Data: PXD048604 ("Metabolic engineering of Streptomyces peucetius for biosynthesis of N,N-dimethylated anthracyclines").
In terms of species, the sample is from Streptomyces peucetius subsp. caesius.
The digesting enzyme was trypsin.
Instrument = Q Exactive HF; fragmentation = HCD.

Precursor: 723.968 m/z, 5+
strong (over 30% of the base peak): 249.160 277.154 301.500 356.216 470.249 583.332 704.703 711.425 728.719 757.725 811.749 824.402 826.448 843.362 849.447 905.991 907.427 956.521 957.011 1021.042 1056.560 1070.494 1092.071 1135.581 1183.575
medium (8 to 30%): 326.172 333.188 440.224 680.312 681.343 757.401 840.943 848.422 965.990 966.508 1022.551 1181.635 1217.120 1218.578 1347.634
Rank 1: VQDEAGHGLYLYSAAETLGTSRDELLDKLHTGR
Posterior probability: 90%
Modified residues: none | Formula: C156H247N45O54 | Share of listed intensity explained: 69% | Backbone bonds with an ion: 15 of 32 | Order not fixed by the main ion series: V1-L9, G19-L26, T31-R33
Annotated peaks: 956.521: y17(2+), 470.249: y4, 849.447: y15(2+), 1070.494: b10, 711.425: y6, 1056.560: y19(2+), 1021.042: y18(2+), 583.332: y5, 356.216: y6(2+), 1183.575: b11, 1135.581: y21(2+), 249.160: internal-LY-28, 905.991: y16(2+), 277.154: internal-LY, 907.427: b9, 826.448: y7, 704.703: y19(3+), 1092.071: y20(2+), 811.749: y22(3+), 840.943: y15-17(2+), 333.188: y3, 1217.120: y22(2+), 757.401: y21(3+)